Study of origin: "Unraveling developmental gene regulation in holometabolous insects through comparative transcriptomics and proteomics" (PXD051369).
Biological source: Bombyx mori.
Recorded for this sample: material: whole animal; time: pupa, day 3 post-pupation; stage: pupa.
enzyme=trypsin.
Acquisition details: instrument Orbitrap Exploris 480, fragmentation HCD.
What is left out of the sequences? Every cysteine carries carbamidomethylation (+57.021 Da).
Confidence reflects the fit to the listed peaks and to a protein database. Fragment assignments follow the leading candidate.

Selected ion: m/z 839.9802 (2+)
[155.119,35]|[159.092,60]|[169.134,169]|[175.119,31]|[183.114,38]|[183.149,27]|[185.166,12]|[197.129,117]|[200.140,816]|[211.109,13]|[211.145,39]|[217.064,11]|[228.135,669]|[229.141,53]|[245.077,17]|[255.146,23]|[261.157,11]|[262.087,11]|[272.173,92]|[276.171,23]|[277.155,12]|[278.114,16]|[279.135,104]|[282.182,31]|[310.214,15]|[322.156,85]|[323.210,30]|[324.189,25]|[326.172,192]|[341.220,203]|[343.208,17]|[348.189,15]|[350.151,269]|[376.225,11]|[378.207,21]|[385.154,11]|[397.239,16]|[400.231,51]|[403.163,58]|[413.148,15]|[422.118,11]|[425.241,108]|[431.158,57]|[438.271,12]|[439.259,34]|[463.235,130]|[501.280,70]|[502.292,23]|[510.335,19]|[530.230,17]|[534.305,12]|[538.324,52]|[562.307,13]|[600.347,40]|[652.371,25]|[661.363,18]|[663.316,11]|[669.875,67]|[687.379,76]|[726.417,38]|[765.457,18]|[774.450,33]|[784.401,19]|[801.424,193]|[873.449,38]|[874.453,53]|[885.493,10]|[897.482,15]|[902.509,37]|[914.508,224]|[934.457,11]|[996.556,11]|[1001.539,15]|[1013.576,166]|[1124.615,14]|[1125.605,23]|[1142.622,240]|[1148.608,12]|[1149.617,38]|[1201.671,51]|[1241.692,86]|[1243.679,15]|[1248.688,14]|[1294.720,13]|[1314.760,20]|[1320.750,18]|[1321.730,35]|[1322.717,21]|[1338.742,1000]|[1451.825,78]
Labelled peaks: y(1) +R (175.119), y(2) +P (272.173), y(3) +A (343.208), y(4) +G (400.231), y(5) +T (501.280), y(6) +V (600.347), y(7) +S (687.379), y(8) +N (801.424), y(9) +L (914.508), y(10) +V (1013.576), y(11) +E (1142.622), y(12) +V (1241.692), y(13) +P (1338.742), y(13)^2 (669.875), y(14) +L (1451.825), y(14)^2 (726.417), b(2) +NI (228.135), b(3) +L (341.220), b(4) +P (438.271), b(7) +VEV (765.457), y(2)-17 (255.146), y(8)-17 (784.401), y(9)-17 (897.482), y(10)-17 (996.556), y(11)-18 (1124.615), y(13)-17^2 (661.363), y(15)-17^2 (774.450), b(2)-17 (211.109), b(3)-18 (323.210), b(3)-17 (324.189), a(2) (200.140), internal-PV-28 (169.134), internal-LP-28 (183.149), internal-PV (197.129), internal-LP (211.145), internal-LPV (310.214), internal-PVE (326.172), internal-PVEV (425.241), internal-LPVE (439.259), internal-PVEVL (538.324), internal-PVEVLN (652.371)
Possible sequences:
* NILPVEVLNSVTGAPR - 0.99
Molecular formula: C74H127N21O23 | Calculated monoisotopic mass: 1677.9414 Da | Error: +2.7 ppm | Matched intensity: 76% | Backbone bonds with an ion: 14 of 15 | Protein: Protein sleepless (A0A8R1WQX7) | Protein positions: 111-126 | Organism: Bombyx mori